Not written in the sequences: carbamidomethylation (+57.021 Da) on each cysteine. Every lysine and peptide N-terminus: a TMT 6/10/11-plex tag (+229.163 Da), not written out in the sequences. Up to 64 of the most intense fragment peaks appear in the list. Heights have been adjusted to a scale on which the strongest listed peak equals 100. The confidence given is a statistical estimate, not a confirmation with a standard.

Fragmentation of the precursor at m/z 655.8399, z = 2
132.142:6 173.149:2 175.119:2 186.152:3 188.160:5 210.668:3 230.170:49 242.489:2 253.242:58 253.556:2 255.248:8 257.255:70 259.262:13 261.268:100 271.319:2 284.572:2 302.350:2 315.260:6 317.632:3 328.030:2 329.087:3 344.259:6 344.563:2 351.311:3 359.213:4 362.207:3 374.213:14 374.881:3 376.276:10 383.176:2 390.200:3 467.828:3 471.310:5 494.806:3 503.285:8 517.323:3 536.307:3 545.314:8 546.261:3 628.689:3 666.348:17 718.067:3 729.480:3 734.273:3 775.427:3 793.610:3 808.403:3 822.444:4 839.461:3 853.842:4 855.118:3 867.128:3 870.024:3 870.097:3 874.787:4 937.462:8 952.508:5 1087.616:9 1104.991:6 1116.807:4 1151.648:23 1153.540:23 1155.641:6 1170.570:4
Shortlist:
  CLYVGDAAGR | 90%
Modified residues: only the fixed ones
Monoisotopic mass: 1309.6652 Da
Explained intensity: 20%
Cleavages seen: 7 of 9
Taxon: Mytilus galloprovincialis
Order taken from the database: A7-G9
Annotated peaks:
  175.119 y1 +R
  374.213 y4 +AAG
  546.261 y6 +GD
  808.403 y8 +YV
  390.200 b1 +C
  503.285 b2 +L
  666.348 b3 +Y
  822.444 b5 +VG
  937.462 b6 +D
  362.207 a1
  230.170 cleaved tag

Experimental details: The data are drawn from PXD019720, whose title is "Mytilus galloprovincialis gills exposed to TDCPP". Species: Mytilus galloprovincialis. Recorded for this sample: run type: fraction series; material: gills; mixed conditions: control, solvent control (acetone) and TDCPP 10 µg/L at 7 and 28 days; extract: high pH reversed-phase peptide fraction; fraction: fraction 4. Digest: trypsin. MS used: LTQ Orbitrap Elite.